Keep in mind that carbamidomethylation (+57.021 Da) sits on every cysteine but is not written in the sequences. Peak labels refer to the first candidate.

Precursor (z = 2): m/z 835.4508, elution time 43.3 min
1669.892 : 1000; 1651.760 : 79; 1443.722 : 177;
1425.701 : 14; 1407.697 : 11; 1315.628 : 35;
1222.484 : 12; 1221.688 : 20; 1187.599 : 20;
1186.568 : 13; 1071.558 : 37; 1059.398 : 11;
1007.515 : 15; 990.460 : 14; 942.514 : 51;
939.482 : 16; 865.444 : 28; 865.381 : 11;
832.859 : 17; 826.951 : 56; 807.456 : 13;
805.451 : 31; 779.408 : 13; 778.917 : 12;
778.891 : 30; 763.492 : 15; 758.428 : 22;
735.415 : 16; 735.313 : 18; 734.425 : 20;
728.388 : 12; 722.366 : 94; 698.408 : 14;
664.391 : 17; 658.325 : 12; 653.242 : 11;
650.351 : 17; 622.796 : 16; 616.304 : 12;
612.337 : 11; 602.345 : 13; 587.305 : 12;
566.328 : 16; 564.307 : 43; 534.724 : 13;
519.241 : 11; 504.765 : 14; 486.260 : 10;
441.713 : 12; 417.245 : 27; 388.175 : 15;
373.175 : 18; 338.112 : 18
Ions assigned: [(1669.892, "precursor"), (1443.722, "y12"), (722.366, "y12^2+"), (826.951, "precursor-NH3^2+"), (942.514, "y8"), (564.307, "y4"), (1071.558, "y9"), (1315.628, "y11"), (805.451, "y7"), (865.444, "b7"), (417.245, "y3"), (734.425, "y6"), (373.175, "KED internal"), (1007.515, "b9"), (1425.701, "y12-H2O"), (1186.568, "y10"), (658.325, "y11^2+"), (728.388, "b6"), (778.917, "y13^2+"), (486.260, "LKED internal")]
Sequence: LLKEDEHAAVFLER, 0.99
Molecular formula: C75H120N20O23; Precursor error: +2.1 ppm

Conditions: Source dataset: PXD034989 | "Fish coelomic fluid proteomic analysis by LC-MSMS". Proteins were proteolysed with trypsin. The mass spectrometer used for acquisition was timsTOF Pro.